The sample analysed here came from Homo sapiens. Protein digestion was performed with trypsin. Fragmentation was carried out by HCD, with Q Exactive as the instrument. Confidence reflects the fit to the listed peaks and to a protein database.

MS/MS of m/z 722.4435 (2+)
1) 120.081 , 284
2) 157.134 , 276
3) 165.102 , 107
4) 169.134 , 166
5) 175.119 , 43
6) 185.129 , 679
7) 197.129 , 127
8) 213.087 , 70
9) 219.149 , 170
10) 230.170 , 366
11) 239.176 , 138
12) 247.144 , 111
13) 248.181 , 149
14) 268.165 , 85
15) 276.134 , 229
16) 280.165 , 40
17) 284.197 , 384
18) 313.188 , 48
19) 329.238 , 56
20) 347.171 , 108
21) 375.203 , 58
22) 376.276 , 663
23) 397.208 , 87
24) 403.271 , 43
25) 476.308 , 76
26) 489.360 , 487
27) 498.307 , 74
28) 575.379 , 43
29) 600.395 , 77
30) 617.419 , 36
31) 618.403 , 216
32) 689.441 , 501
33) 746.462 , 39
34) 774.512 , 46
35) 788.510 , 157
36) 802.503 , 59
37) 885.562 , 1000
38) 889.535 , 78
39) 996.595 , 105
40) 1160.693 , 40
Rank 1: ALVFQPVAELK[+229.1629]
Estimated confidence: firm
Calculated mass: 1442.8700 Da | Mass error: +1.7 ppm | Explained intensity: 84% | Bond coverage: 8 of 10 | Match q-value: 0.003 | Neutral mass: 1442.872 Da
Fragment ions: {"y1": 376.276, "y2": 489.360, "y3": 618.403, "y4": 689.441, "y5": 788.510, "y6": 885.562, "y8": 1160.693, "b2": 185.129, "b3": 284.197, "y3-H2O": 600.395, "y7-NH3": 996.595, "y7-H2O++": 498.307, "a2": 157.134, "internal PV-CO": 169.134, "internal PV": 197.129, "internal VF-CO": 219.149, "internal VF": 247.144, "internal PVA": 268.165, "internal FQ": 276.134, "internal VFQ": 375.203, "internal PVAE": 397.208, "F immonium": 120.081, "intact tag": 230.170}